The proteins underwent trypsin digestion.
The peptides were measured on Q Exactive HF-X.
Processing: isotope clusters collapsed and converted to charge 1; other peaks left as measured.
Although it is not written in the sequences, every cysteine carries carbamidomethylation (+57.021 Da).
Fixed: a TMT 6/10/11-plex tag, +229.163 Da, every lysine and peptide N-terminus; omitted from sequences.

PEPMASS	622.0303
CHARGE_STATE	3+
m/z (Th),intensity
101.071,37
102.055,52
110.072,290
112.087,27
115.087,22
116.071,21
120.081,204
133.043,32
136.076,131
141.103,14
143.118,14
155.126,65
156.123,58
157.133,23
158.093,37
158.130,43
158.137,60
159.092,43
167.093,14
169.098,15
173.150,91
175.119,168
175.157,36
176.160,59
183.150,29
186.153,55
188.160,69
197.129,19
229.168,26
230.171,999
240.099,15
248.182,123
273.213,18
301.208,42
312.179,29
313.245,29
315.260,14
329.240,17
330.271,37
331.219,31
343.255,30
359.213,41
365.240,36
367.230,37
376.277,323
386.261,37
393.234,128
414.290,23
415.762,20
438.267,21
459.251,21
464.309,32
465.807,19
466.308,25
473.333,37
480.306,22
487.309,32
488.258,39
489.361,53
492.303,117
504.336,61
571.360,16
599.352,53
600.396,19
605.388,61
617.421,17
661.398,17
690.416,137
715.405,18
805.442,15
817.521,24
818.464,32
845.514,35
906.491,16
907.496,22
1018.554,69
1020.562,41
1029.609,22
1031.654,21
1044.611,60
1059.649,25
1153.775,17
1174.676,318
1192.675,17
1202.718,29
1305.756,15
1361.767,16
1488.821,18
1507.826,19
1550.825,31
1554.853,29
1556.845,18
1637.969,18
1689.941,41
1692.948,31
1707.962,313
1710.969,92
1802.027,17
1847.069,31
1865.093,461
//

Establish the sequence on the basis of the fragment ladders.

The precursor ion (m/z 622.0303, charge 3+) has a neutral mass of 1863.069 Da.

y fragments, read from the C-terminus, starting with one water and one proton (19.018):
y1 376.277: +357.259 = K(+229.16)
y2 504.336: +128.059 = Q
y3 690.416: +186.080 = W
y4 805.442: +115.026 = D
y5 906.491: +101.049 = T
Subtract the last y ion from the whole peptide (MH+): 957.59 = a stretch that the mass alone does not identify

Starting from a proton (1.007), the b series reads from the N-terminus:
b1 359.213: +358.206 = E with the terminal +229.16
b2 488.258: +129.045 = E
b3 845.514: +357.256 = K(+229.16)
b5 1059.649: +214.135 = possibly L/I + T (order not shown)
b6 1174.676: +115.027 = D
b8 1488.821: +314.145 = possibly Q + W (order not shown)
MH+ minus water minus the last b ion: 357.24 = K(+229.16)

Joining the ladders at b 845.514 and y 906.491: 113.08 = L/I

Peptide matched to the spectrum: EEKLTDWQK, computed mass 1863.071 Da. The steps do not tell L from I, so the letters chosen there are not shown by the ladders.

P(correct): 0.99
Ions assigned:
| m/z | ion |
|---|---|
| 376.277 | y1 |
| 504.336 | y2 |
| 690.416 | y3 |
| 805.442 | y4 |
| 906.491 | y5 |
| 359.213 | b1 |
| 488.258 | b2 |
| 845.514 | b3 |
| 1059.649 | b5 |
| 1174.676 | b6 |
| 1488.821 | b8 |
| 487.309 | y2-NH3 |
| 331.219 | a1 |
| 817.521 | a3 |
| 1031.654 | a5 |
| 101.071 | immonium Q |
| 102.055 | immonium E |
| 159.092 | immonium W |
| 230.171 | tag ion |